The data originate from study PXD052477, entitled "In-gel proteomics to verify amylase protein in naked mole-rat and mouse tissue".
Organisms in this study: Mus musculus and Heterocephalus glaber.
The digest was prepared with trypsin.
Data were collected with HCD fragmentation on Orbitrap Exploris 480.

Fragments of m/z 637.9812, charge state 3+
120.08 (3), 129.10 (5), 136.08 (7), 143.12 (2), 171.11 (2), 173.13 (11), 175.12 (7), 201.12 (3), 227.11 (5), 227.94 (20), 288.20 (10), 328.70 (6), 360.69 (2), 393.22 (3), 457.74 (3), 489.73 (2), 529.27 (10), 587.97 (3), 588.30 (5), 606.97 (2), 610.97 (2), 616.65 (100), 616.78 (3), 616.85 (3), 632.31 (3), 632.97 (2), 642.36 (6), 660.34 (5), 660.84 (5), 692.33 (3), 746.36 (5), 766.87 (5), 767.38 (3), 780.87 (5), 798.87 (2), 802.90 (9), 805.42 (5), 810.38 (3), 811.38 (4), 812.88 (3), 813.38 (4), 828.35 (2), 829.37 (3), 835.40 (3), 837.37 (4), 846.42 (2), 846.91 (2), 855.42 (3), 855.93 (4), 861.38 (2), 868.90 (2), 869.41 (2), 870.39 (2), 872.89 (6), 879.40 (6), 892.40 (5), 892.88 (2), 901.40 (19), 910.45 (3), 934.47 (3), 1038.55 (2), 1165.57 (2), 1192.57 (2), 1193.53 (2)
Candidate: SRLGDLYEEEM(+15.99)RELR
Confidence: 99%
PTMs: oxidation on M11 | Monoisotopic mass: 1910.9156 Da | Precursor mass error: +3.2 ppm | Share of listed intensity explained: 52% | Bond coverage: 7 of 14 | Order not fixed by the main ion series: S1-D5, M11-E13
Ion assignments: {"175.12": "y1", "288.20": "y2", "360.69": "y5 2+", "489.73": "y7 2+", "692.33": "y10 2+", "529.27": "b5", "642.36": "b6", "805.42": "b7", "934.47": "b8", "1192.57": "b10", "812.88": "b13 2+", "869.41": "b14 2+", "328.70": "y5-CH4SO 2+", "457.74": "y7-CH4SO 2+", "660.34": "y10-CH4SO 2+", "227.11": "b2-NH3", "616.65": "parent-CH4SO 3+", "632.31": "parent-NH3 3+", "136.08": "immonium Y", "660.84": "y10-CH4SO 2+ isotope", "813.38": "b13 2+ isotope"}